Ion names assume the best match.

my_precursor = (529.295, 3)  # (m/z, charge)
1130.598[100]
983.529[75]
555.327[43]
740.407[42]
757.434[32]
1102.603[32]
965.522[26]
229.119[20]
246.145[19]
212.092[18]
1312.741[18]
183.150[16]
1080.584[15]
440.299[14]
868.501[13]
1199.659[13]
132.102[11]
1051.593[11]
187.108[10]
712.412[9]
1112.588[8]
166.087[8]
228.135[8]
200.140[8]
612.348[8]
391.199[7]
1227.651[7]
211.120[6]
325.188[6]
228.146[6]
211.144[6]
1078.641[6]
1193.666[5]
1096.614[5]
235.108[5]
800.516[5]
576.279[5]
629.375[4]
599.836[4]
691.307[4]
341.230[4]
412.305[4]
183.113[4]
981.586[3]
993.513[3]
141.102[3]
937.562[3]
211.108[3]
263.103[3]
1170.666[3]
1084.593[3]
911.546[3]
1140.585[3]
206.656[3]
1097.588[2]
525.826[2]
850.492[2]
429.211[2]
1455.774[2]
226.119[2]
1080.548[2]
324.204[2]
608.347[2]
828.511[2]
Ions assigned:
132.10: y1 +L
246.15: y2 +N
228.15: b2 +AR
341.23: b3 +I
440.30: b4 +V
555.33: b5 +D
612.35: b6 +G
740.41: b7 +Q
868.50: b8 +K
983.53: b9 +D
1130.60: b10 +F
1227.65: b11 +P
228.14: y2-H2O
229.12: y2-NH3
211.12: b2-NH3
324.20: b3-NH3
850.49: b8-H2O
965.52: b9-H2O
1112.59: b10-H2O
412.31: a4
712.41: a7
1102.60: a10
1199.66: a11
183.15: int(PI-CO)
211.14: int(PI)
235.11: int(DF-CO)
263.10: int(DF)
325.19: int(PIN)
391.20: int(KDF)
429.21: int(DGQK)
ID: ARIVDGQKDFPINL (99%)
Calculated monoisotopic mass: 1584.8624 Da
Backbone bonds with an ion: 12 of 13
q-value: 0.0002
Observed mass: 1584.863 Da
Termini: one end was not made by the enzyme
Stretches of unproven order: A1-R2

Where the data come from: Organism: Caenorhabditis elegans. Conditions of this sample: strain: syp-4::ha(ie29); gfp::cosa-1(meIs8); genotype: HA-tagged SYP-4, GFP-tagged COSA-1; material: meiotic nuclei from germline; time: young adult (48 hours after L1); medium: peptone-enriched nematode growth medium with E. coli OP50; treatment: bait: anti-HA antibody (SYP-4::HA); extract: anti-HA immunoprecipitation, in-gel digestion. Cleaved with chymotrypsin.